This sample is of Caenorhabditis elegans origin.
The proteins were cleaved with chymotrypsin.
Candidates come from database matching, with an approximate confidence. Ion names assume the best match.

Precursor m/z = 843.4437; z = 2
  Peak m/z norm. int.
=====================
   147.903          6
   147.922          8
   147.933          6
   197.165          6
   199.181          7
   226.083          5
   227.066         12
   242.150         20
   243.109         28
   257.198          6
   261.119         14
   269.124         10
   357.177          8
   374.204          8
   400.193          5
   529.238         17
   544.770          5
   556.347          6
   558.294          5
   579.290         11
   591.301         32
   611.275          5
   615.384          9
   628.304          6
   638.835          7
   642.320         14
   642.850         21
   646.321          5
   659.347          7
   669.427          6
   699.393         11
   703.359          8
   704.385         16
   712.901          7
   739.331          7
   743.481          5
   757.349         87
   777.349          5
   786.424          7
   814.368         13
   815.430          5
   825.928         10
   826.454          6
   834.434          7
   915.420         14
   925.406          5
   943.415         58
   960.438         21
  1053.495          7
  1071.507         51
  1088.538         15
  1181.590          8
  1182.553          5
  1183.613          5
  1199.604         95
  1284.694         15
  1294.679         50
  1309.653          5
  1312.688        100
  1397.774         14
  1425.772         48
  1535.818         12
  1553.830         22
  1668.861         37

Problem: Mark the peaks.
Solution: 261.12 = y2 +QN | 374.20 = y3 +I | 615.38 = y5 +KI | 743.48 = y6 +K | 400.19 = b3 +ERN | 529.24 = b4 +E | 642.32 = b5 +I | 757.35 = b6 +D | 814.37 = b7 +G | 943.42 = b8 +E | 1071.51 = b9 +K | 1199.60 = b10 +K | 1312.69 = b11 +I | 1425.77 = b12 +I | 1553.83 = b13 +Q | 243.11 = y2-H2O | 357.18 = y3-NH3 | 269.12 = b2-NH3 | 925.41 = b8-H2O | 1053.50 = b9-H2O | 1181.59 = b10-H2O | 591.30 = b10-H2O^2 | 1294.68 = b11-H2O | 704.39 = b12-H2O^2 | 1535.82 = b13-H2O | 915.42 = a8 | 1284.69 = a11 | 1397.77 = a12 | 834.43 = parent-H2O^2 | 242.15 = internal IQ | 257.20 = internal KK

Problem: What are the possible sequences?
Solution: ERNEIDGEKKIIQN (prob. 99%)